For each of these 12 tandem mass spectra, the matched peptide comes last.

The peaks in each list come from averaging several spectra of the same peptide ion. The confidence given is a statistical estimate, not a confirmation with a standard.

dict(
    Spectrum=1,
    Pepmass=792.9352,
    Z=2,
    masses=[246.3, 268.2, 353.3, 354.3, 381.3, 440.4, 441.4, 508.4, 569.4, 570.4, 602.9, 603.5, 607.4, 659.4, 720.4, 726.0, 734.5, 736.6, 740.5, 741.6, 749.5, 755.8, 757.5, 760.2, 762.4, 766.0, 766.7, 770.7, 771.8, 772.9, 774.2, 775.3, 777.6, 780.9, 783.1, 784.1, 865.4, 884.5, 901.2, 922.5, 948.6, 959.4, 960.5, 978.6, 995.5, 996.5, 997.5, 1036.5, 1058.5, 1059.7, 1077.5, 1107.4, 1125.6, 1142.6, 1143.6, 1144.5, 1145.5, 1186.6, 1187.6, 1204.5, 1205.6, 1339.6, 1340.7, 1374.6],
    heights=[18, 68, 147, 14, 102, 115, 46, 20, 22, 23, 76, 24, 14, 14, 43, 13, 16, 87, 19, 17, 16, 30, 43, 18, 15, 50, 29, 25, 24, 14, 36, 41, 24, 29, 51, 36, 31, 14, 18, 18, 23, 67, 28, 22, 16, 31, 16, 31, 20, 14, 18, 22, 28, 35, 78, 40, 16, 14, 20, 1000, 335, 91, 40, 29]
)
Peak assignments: y11 at 1204.5, y11 isotope at 1205.6, a4 at 353.3, b4 at 381.3, b13 at 1339.6, y14^2+ at 736.6, y11^2+ at 602.9, b3 at 268.2, y6 at 720.4, b13 isotope at 1340.7, y9 at 1036.5, b9 at 865.4, y13 at 1374.6, y10 at 1107.4, b10 at 978.6, y4 at 508.4, y11-NH3 at 1187.6
Best candidate: LPGIPANSDLVFDVK
Probability: 0.99
Elemental formula: C73H117N17O22

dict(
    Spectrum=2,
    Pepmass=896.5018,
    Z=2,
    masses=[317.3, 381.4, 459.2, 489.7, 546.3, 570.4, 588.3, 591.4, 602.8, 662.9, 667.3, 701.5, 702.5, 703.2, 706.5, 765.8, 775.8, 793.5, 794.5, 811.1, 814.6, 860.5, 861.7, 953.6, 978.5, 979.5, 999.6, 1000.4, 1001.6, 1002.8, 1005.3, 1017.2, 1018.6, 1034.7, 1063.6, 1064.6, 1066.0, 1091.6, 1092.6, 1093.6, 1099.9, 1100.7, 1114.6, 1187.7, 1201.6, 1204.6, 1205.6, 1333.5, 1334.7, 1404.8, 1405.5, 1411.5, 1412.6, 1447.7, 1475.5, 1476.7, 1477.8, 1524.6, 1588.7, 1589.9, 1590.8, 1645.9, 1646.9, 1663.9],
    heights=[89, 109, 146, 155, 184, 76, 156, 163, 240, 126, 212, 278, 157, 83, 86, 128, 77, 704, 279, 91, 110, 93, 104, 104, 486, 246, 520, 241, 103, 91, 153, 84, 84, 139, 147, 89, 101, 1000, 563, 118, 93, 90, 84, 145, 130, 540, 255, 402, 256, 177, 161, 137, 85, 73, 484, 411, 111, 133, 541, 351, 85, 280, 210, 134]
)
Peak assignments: b10 at 1091.6, b7 at 793.5, b10 isotope at 1092.6, b15 at 1588.7, b11 at 1204.6, y10 at 999.6, b9 at 978.5, b14 at 1475.5, b14 isotope at 1476.7, b12 at 1333.5, b16 at 1645.9, b7 isotope at 794.5, y7 at 701.5, b12 isotope at 1334.7, b11 isotope at 1205.6, b9 isotope at 979.5, y10 isotope at 1000.4, b16 isotope at 1646.9, b13 at 1404.8, b5 at 591.4, y7 isotope at 702.5, y6 at 588.3, y5 at 459.2, b11-NH3 at 1187.7, y16-NH3 at 1663.9, y12 at 1201.6, y8 at 814.6, b3 at 381.4, y3 at 317.3, y14^2+ at 706.5, y11 at 1114.6, y6-H2O at 570.4, a14 at 1447.7
Best candidate: Q[-17.0265]RIPLSDNAIIEAALGK
Probability: 0.99
Elemental formula: C79H134N22O25

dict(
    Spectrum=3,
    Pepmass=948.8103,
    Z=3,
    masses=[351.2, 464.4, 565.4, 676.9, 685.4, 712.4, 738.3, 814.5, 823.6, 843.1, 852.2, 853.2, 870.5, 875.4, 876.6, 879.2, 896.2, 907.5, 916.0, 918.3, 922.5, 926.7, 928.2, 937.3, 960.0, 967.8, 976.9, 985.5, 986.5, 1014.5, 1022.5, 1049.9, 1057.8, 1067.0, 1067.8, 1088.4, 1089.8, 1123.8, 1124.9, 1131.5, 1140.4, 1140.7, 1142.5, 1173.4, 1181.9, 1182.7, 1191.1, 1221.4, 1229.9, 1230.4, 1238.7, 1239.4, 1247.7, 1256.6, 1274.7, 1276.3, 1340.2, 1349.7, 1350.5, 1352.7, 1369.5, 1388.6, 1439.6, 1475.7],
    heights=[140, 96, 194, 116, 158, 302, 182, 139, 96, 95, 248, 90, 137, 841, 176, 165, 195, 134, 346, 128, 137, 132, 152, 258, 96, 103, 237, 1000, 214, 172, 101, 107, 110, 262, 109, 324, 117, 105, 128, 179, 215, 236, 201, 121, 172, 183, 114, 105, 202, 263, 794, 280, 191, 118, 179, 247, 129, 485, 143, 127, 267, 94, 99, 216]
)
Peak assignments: b21^2+ at 985.5, y7 at 875.4, b25-H2O^2+ at 1238.7, b27^2+ at 1349.7, y17^2+ at 916.0, y9 at 1088.4, y6 at 712.4, b15 at 1369.5, y24^2+ at 1230.4, b22^2+ at 1067.0, y16^2+ at 852.2, b26^2+ at 1276.3, b23^2+ at 1140.7, y13 at 1475.7, b12 at 1142.5, y5 at 565.4, b25^2+ at 1247.7, y13^2+ at 738.3, y11 at 1274.7, b23-H2O^2+ at 1131.5, y7 isotope at 876.6, b11 at 1014.5, b19^2+ at 879.2, b15^2+ at 685.4, y3 at 351.2, b18^2+ or y15-H2O^2+ at 814.5, b14 at 1256.6, b24^2+ at 1191.1, y20^2+ at 1022.5, y15^2+ at 823.6, y4 at 464.4, y12 at 1388.6
Best candidate: LGTLTNNSGGVQGGISNGENVYFTIGFK
Probability: 0.99
Elemental formula: C125H194N34O42

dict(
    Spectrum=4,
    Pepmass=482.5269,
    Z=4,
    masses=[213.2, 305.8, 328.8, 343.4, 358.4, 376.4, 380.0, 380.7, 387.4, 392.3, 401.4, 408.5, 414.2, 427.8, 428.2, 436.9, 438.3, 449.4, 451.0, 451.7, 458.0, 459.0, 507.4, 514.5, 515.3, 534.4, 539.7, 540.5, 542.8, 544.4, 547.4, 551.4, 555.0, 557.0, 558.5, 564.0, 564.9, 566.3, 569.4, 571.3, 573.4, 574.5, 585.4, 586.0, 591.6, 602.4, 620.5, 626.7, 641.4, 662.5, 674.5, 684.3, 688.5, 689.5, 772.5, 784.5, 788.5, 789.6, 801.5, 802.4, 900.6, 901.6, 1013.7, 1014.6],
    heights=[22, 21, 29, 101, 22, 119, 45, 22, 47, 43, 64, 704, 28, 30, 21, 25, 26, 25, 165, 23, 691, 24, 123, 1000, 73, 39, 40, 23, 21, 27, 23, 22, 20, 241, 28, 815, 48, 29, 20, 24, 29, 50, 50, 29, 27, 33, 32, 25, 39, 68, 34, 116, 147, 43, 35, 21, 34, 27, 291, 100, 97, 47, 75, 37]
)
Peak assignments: y10^2+ at 514.5, y11^2+ at 564.0, y8^2+ at 408.5, y9^2+ at 458.0, b7 at 801.5, b10^2+ at 557.0, b8^2+ at 451.0, b6 at 688.5, b9^2+ at 507.4, y11^3+ at 376.4, y10^3+ at 343.4, b7 isotope at 802.4, b8 at 900.6, b9 at 1013.7, b11^2+ at 585.4, b8 isotope at 901.6, b6 isotope at 689.5, b9 isotope at 1014.6, y12^2+ at 620.5, b5 at 573.4, b7-NH3 at 784.5
Best candidate: KSEIDDIVLVGGSTRIPK
Probability: 0.99
Elemental formula: C84H147N23O28

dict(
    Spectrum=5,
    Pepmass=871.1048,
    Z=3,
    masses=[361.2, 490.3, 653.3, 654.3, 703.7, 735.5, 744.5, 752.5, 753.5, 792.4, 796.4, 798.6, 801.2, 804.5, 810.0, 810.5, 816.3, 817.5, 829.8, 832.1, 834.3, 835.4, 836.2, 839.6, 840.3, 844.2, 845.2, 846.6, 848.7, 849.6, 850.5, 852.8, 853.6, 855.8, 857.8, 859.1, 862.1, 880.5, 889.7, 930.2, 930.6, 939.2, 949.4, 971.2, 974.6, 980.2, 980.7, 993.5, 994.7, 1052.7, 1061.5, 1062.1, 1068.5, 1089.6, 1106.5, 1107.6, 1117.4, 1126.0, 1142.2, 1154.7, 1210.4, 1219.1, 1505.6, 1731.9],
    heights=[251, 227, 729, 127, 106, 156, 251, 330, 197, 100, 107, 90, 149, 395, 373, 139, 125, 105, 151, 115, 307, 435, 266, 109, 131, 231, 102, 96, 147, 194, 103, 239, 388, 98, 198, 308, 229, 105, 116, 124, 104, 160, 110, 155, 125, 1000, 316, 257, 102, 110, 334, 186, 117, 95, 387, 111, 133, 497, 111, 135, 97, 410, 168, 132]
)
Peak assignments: b18^2+ at 980.2, y5 at 653.3, b20^2+ at 1126.0, b22^2+ at 1219.1, y9 at 1106.5, b15^2+ at 810.0, b19^2+ at 1061.5, y6 at 752.5, b8 at 834.3, y8 at 993.5, b14-H2O^2+ at 744.5, y3 at 361.2, y4 at 490.3, b14 at 1505.6, y16^2+ at 939.2, b7 at 735.5, b18-H2O^2+ at 971.2, b15-H2O^2+ at 801.2, b21^2+ at 1154.7, b16 at 1731.9, y5 isotope at 654.3, y17^2+ at 974.6, y19^2+ at 1068.5, y15^2+ at 889.7, y14^2+ at 832.1, y20^2+ at 1142.2, y9 isotope at 1107.6, b9 at 949.4, b19-H2O^2+ at 1052.7, b13^2+ at 703.7, y7 at 880.5, b22-H2O^2+ at 1210.4, y9-NH3 at 1089.6
Best candidate: SQIFSTAVDNQNTVLIQVYEGER
Probability: 0.99
Elemental formula: C113H179N31O40

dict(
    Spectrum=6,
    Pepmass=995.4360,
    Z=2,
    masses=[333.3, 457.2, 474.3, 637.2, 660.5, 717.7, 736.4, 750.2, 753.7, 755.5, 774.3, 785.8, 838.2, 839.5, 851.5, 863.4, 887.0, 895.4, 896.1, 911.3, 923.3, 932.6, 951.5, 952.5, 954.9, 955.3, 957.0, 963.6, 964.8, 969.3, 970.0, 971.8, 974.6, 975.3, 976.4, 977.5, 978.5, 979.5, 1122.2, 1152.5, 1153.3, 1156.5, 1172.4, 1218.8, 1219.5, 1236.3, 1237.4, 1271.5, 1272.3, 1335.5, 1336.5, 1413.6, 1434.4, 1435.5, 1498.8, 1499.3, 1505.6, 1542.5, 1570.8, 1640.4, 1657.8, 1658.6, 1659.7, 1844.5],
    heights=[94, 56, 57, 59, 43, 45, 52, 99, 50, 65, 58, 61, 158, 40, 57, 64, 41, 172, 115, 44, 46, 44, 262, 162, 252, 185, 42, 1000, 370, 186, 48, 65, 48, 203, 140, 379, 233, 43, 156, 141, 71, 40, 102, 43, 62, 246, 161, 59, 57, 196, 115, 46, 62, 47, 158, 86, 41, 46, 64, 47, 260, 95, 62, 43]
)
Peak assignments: b14 at 1657.8, y10 at 1236.3, y8 at 975.3, y11 at 1335.5, y15^2+ at 895.4, y10 isotope at 1237.4, y7 at 838.2, y12 at 1498.8, y9 at 1122.2, b10 at 1152.5, y8 isotope at 976.4, y11 isotope at 1336.5, y12^2+ at 750.2, y3 at 333.3, b10 isotope at 1153.3, y10-NH3 at 1219.5, b6-H2O at 637.2, b5-H2O at 474.3, b8-NH3 at 851.5, b7-H2O at 736.4, b13 at 1542.5, b12 at 1413.6
Best candidate: SLGYAYVNFHNM[+15.9949]EDGEK
Probability: 0.99
Elemental formula: C87H124N22O30S

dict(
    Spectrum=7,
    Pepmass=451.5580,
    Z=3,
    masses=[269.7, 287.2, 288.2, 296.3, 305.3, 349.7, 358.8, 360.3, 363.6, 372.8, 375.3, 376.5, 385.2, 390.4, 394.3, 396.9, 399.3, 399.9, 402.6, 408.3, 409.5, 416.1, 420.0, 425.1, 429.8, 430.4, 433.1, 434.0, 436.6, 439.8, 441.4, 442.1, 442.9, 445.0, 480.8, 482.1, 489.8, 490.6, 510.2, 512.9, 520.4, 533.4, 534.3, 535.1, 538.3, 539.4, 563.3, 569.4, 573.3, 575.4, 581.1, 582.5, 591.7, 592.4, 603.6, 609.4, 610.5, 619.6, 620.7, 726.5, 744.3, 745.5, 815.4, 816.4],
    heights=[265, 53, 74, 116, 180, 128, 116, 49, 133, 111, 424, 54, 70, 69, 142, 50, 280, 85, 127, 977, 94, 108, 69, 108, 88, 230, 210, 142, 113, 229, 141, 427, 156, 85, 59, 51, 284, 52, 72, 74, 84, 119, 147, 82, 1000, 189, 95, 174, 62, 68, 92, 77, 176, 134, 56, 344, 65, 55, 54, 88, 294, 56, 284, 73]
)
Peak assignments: y4 at 538.3, b7^2+ at 408.3, y3 at 375.3, y5 at 609.4, b6 at 744.3, b8^2+ at 489.8, b7 at 815.4, y4^2+ at 269.7, y7^2+ at 430.4, y4 isotope at 539.4, y5^2+ at 305.3, b9^2+ at 533.4, b6^2+ at 372.8, b5-H2O at 563.3, y2 at 288.2, b7 isotope at 816.4, y5 isotope at 610.5
Best candidate: NHLESYAYSLR
Probability: 0.99
Elemental formula: C60H89N17O19

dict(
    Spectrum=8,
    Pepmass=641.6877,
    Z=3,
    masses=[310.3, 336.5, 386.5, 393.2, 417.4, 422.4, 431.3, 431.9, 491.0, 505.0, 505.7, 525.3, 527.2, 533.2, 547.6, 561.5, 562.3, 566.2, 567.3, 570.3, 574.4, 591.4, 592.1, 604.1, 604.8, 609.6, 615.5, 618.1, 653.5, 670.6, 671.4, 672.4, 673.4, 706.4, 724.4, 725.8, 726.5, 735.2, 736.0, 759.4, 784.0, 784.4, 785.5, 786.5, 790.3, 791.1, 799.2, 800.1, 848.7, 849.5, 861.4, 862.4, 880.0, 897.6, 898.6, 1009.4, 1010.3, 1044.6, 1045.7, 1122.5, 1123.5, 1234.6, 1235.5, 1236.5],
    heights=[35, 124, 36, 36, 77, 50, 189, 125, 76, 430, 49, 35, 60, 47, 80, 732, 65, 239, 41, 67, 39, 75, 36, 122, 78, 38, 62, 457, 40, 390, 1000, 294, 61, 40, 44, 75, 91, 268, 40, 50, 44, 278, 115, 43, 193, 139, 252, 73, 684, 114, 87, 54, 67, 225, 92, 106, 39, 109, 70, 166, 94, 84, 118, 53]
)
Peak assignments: y5 at 671.4, b10-H2O^2+ at 561.5, y14^2+ at 848.7, b11-H2O^2+ at 618.1, b9-H2O^2+ at 505.0, y11^2+ at 670.6, y5 isotope at 672.4, y6 at 784.4, y12^2+ at 735.2, y13^2+ at 799.2, b5-H2O or y14^3+ at 566.2, y7 at 897.6, b8-H2O^2+ at 431.3, y5^2+ at 336.5, y6 isotope at 785.5, y8 at 1044.6, y7 isotope at 898.6, b8-H2O at 861.4, b11-H2O at 1234.6, y9^2+ at 591.4, y8 isotope at 1045.7, b10^2+ at 570.3, b8-H2O isotope at 862.4, b7-H2O at 724.4, y4 at 574.4
Best candidate: QVVQEGTHFLIPWLQK
Probability: 0.99
Elemental formula: C91H139N23O23

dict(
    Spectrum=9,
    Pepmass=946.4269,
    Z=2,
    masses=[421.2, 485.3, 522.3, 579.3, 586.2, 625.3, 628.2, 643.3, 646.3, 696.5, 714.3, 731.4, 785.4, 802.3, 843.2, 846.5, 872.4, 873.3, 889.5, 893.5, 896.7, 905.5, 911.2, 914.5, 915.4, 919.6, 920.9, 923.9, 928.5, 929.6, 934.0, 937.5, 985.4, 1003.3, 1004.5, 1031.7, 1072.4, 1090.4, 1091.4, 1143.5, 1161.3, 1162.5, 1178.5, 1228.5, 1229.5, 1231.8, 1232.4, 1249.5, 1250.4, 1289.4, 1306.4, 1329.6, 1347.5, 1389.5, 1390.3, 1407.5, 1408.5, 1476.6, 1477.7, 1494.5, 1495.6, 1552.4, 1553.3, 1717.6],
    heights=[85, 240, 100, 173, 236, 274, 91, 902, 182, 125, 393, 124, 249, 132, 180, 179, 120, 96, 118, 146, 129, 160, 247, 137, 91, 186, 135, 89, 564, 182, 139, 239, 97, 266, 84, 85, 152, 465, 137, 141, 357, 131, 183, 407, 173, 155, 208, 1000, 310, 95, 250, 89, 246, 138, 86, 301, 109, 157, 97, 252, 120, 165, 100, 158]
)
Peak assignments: b11 at 1249.5, y5 at 643.3, y9 at 1090.4, y6 at 714.3, y10 at 1161.3, b11 isotope at 1250.4, b13 at 1407.5, y8 at 1003.3, y12 at 1494.5, b12 at 1306.4, b7-NH3 at 785.4, y11 at 1347.5, y3 at 485.3, prec-H2O^2+ at 937.5, y4 at 586.2, b11-NH3 at 1232.4, b10 at 1178.5, y7 at 843.2, b15 at 1717.6, y9-H2O at 1072.4, b13-H2O at 1389.5, y9 isotope at 1091.4, b7 at 802.3, y10 isotope at 1162.5, b6 at 731.4, b8-NH3 at 872.4, y12 isotope at 1495.6, y15^2+ or b8 at 889.5, b13 isotope at 1408.5, b13-H2O isotope at 1390.3
Best candidate: NLAVFWASC[+57.0215]EAGTYM[+15.9949]R
Probability: 0.99
Elemental formula: C83H122N22O25S2

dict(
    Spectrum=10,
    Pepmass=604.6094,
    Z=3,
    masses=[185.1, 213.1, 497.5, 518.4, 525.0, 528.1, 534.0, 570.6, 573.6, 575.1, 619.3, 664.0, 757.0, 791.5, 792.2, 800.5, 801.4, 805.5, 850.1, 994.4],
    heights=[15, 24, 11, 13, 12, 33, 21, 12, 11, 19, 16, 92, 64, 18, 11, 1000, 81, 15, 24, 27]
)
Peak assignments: y12^2+ at 800.5, y10^2+ at 664.0, y11^2+ at 757.0, y12-H2O^3+ at 528.1, y13^2+ at 850.1, b2 at 213.1, y12^3+ at 534.0, y5 at 619.3
Best candidate: LVSWYDNEWGYSHR
Probability: 0.99
Elemental formula: C84H110N22O24

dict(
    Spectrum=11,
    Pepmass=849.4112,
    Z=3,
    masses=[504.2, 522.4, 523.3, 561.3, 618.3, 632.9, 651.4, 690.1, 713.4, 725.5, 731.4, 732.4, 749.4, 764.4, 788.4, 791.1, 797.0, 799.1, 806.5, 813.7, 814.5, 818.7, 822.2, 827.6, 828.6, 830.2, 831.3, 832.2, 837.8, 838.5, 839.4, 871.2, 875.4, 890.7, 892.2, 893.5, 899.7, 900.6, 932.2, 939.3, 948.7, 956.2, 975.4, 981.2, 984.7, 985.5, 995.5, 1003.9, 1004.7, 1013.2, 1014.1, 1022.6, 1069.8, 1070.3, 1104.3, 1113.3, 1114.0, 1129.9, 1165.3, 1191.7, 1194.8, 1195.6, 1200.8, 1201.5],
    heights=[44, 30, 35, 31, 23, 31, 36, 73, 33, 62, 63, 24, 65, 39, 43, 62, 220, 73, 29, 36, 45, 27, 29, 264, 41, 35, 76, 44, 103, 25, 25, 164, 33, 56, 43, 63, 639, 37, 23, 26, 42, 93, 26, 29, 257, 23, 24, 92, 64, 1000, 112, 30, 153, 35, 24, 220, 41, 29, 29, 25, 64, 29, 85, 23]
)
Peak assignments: y20^2+ at 1013.2, y17^2+ at 899.7, y15^2+ or b17^2+ at 827.6, y19^2+ at 984.7, y23^3+ at 797.0, y22^2+ at 1113.3, y16^2+ at 871.2, y21^2+ at 1069.8, y18^2+ at 956.2, b24^2+ at 1200.8, b8 at 749.4, y7 at 764.4, y6 at 651.4, y5 at 523.3, b5 at 522.4, y9 at 1022.6, b9 at 806.5
Best candidate: SAYSLGGLGSGFANNKEELQSM[+15.9949]AAK
Probability: 0.99
Elemental formula: C108H172N30O39S

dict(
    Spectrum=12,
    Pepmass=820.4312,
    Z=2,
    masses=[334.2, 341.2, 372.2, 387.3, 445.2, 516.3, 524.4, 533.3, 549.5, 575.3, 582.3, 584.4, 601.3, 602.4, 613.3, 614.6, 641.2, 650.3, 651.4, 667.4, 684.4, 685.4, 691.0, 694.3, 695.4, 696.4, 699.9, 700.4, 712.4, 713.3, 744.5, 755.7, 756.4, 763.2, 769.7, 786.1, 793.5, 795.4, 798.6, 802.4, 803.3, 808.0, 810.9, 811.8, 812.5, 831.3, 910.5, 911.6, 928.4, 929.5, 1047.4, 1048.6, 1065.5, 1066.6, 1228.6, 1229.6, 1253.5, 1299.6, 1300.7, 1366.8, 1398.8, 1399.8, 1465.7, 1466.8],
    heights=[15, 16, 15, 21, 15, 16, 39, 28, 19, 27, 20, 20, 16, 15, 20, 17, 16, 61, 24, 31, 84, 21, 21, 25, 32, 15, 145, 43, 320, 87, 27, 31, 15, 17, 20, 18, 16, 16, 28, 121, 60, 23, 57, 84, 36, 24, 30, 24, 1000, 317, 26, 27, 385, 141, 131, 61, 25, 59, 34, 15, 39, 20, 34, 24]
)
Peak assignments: y8 at 928.4, y9 at 1065.5, b6 at 712.4, y8 isotope at 929.5, y12^2+ at 699.9, y9 isotope at 1066.6, y10 at 1228.6, b6 isotope at 713.3, a6 at 684.4, y11^2+ at 650.3, y10 isotope at 1229.6, y11 at 1299.6, y12 at 1398.8, y11 isotope at 1300.7, b13 at 1465.7, b6-NH3 at 695.4, y8-H2O at 910.5, y9^2+ at 533.3, b5 at 575.3, y6 at 744.5, y9-H2O at 1047.4, b6-H2O at 694.3, b11 at 1253.5, b13 isotope at 1466.8, y7 at 831.3, y3 at 387.3, y12 isotope at 1399.8, b3 at 341.2, y4 at 516.3, b6-NH3 isotope at 696.4
Best candidate: IQVAYHPSNNELVR
Probability: 0.99
Elemental formula: C72H114N22O22

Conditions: Sample origin: Schizosaccharomyces pombe. Precursors were fragmented using CID. Fragment tolerance: 0.5 m/z.